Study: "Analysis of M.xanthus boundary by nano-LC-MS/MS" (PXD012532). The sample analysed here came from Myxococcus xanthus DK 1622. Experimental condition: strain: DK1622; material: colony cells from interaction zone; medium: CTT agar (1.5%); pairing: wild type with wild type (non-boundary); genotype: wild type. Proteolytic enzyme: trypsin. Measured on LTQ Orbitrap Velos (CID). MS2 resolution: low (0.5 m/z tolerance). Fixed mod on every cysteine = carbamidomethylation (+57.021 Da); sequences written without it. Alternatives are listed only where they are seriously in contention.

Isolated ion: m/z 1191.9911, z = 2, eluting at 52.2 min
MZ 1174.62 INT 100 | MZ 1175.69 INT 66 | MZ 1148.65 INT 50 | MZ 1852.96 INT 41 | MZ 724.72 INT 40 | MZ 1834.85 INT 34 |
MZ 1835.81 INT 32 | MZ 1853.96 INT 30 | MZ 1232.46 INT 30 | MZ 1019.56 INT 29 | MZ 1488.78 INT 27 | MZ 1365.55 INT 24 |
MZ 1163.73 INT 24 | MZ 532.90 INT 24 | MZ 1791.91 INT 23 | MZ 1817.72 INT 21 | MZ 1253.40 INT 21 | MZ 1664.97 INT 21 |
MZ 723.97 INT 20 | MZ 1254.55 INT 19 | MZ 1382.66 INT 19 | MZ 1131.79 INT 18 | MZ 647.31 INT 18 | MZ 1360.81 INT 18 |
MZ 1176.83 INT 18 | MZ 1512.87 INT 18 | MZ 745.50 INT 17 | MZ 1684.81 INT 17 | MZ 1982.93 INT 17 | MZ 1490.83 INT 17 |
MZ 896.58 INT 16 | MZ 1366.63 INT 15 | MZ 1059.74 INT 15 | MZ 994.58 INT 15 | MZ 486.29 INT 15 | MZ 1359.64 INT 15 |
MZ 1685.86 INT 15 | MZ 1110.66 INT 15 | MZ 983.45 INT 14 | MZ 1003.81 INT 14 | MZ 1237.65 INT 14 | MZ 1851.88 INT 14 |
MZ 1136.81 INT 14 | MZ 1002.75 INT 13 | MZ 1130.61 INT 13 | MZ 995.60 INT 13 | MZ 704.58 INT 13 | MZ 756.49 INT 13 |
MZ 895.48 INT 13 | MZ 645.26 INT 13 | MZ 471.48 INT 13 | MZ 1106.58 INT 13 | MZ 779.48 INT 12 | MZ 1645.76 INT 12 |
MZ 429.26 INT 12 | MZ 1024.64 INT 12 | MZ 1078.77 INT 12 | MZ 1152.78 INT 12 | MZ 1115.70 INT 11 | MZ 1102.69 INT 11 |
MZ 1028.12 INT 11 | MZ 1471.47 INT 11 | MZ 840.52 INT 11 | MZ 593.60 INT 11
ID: AAEMEPATAEETGAESSGATESQE (probable)
Mods: none
Chemical formula: C93H147N25O46S
Monoisotopic mass: 2381.9653 Da
Precursor mass error: +1.0 ppm
Protein match: Lipoprotein (MXAN_4956, Q1D2L1)
Residues: 46-69
Taxon: Myxococcus xanthus
Neutral mass: 2381.968 Da
Interpreted peaks:
m/z 1834.85: y19-NH3
m/z 1835.81: y19-NH3 isotope
m/z 1488.78: b15
m/z 1365.55: y14-NH3
m/z 1253.40: y13
m/z 1254.55: y13 isotope
m/z 1382.66: y14
m/z 647.31: y6-NH3
m/z 1366.63: y14-NH3 isotope
m/z 1359.64: b14
m/z 983.45: b10-H2O
m/z 1851.88: y19
m/z 1130.61: b11
m/z 895.48: y9
m/z 1024.64: y10
m/z 1152.78: y12
m/z 1102.69: a11